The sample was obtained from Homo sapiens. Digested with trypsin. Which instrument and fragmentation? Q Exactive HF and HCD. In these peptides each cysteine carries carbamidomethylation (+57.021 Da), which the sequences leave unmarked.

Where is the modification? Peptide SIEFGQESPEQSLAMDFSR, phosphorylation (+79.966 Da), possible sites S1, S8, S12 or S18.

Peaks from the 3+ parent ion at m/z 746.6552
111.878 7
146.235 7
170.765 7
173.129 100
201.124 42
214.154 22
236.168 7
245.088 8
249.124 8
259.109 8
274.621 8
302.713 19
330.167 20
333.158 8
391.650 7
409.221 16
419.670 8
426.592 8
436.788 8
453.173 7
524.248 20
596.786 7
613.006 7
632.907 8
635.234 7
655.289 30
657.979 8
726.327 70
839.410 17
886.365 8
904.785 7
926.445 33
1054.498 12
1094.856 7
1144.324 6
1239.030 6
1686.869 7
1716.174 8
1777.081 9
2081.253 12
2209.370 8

A modification at S8 accounts for y_8 at 926.445 and y_9 at 1054.498, whereas one at S12 does not. b_2 at 201.124 and b_3 at 330.167: consistent with S8, not with S1. Modification at S8 explains y_5 at 655.289, y_6 at 726.327 and y_8 at 926.445; modification at S18 does not. The site of modification is S8; the peptide is SIEFGQES[Phospho]PEQSLAMDFSR.

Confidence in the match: 99%
Explained peaks:
- y_3, 409.221
- y_4, 524.248
- y_5, 655.289
- y_6, 726.327
- y_7, 839.410
- y_8, 926.445
- y_9, 1054.498
- b_2, 201.124
- b_3, 330.167
- a_2, 173.129
- int(FGQ), 333.158